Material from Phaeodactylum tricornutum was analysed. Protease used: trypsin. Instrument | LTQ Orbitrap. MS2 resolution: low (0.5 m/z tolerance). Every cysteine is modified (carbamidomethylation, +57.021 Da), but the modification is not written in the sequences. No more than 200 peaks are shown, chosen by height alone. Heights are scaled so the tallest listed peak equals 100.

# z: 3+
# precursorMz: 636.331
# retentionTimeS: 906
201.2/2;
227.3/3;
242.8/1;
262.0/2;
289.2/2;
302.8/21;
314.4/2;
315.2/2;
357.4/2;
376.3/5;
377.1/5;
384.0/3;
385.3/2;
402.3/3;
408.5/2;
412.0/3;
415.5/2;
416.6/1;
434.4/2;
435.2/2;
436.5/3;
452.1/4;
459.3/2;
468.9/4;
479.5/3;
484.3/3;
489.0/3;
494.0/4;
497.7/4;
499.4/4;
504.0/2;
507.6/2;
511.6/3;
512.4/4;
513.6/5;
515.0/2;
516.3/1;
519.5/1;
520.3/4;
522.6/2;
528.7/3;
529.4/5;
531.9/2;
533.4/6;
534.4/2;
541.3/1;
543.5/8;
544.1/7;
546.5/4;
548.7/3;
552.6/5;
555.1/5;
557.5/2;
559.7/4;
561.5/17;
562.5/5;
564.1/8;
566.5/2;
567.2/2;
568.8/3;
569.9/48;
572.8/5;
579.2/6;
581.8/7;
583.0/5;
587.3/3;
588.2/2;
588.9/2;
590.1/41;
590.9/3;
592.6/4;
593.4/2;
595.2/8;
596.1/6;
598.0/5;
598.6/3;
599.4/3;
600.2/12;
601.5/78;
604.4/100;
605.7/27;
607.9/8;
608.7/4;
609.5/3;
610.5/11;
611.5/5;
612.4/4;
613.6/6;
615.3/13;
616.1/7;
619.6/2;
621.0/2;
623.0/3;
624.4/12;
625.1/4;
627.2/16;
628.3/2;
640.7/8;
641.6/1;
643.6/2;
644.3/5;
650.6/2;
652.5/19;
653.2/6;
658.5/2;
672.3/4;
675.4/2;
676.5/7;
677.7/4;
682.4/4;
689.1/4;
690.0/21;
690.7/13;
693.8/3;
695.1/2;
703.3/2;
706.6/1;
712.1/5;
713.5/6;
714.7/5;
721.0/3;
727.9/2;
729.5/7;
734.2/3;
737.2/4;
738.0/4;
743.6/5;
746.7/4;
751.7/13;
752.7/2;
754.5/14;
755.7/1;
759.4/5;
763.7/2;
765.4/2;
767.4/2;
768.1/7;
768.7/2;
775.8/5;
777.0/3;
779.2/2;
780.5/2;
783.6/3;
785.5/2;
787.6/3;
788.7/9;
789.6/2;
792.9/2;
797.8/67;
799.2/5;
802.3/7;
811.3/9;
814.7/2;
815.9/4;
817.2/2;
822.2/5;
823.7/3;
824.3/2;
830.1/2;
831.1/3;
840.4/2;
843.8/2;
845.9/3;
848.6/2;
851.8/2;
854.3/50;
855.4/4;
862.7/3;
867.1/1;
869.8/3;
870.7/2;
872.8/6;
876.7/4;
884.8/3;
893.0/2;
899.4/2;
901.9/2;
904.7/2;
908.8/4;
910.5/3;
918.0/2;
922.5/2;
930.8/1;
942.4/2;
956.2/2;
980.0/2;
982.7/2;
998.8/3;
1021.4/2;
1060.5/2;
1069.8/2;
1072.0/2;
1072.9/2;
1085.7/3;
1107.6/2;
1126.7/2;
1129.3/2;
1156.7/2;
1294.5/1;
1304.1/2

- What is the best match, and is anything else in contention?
  SIISQVTGGKNAM(+15.99)PAFGGR
Confidence: near certain, 99%
Could also be: none

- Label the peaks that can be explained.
  201.2 -> b2; 289.2 -> y3; 302.8 -> y6^2+; 543.5 -> b11^2+; 561.5 -> y11^2+; 569.9 -> y17^3+ or b12-18^2+; 590.1 -> y12^2+; 601.5 -> y18-18^3+; 604.4 -> y6; 610.5 -> b6-18; 611.5 -> b6-18 13C; 652.5 -> b13^2+; 690.0 -> y14^2+; 788.7 -> y16-18^2+ or y16-17^2+; 797.8 -> y16^2+; 854.3 -> y17^2+

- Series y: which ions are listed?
  y3, y6, y11, y12, y14, y16 and y17.

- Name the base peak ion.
  m/z 604.4 = y6; the last 6 residues (PAFGGR), charge 1+.

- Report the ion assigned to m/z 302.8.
  For m/z 302.8, the assignment is y6^2+: the last 6 residues (PAFGGR), charge 2+.

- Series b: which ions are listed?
  b2, b11 and b13.